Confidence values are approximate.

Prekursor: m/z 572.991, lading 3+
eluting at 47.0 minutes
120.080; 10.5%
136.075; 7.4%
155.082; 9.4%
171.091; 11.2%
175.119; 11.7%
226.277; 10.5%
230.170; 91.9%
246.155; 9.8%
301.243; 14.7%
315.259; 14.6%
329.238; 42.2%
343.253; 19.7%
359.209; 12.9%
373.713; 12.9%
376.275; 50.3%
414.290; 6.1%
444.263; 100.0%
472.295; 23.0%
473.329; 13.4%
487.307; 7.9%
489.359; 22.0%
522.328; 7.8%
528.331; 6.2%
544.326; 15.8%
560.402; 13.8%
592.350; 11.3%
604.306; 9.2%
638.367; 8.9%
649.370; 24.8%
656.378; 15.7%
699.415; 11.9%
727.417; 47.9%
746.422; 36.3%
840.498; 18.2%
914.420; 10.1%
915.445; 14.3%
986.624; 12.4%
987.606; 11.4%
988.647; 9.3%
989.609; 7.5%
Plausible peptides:
* (tmt)-ELPSAIMPGSEK(tmt) - 0.99
Mods: a TMT 6/10/11-plex tag on the N-terminus and a TMT 6/10/11-plex tag on K12; Chemical formula: C70[13C]8H131N15[15N]2O23S; Calculated mass: 1715.9534 Da; Bond coverage: 9 of 11; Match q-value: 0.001; Protein's organism: Homo sapiens
Peak annotations: intact tag 230.170; y_1 376.275; b_5 727.417; y_5 746.422; y_4 649.370; b_2 472.295; b_6 840.498; b_4 656.378; y_5++ 373.713; b_1 359.209; y_3 592.350; b_4-H2O 638.367; y_2-H2O 487.307

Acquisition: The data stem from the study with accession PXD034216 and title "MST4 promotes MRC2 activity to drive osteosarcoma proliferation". The sample was sourced from Homo sapiens. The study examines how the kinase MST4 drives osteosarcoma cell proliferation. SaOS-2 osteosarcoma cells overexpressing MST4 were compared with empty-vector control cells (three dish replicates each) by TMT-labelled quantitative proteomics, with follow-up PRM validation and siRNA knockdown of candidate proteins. Sample conditions: strain: SaOS-2; material: osteosarcoma cells; tmt mix: MST4 overexpression and empty vector control, three replicates each. The digest was prepared with trypsin. Acquisition: HCD on Orbitrap Fusion.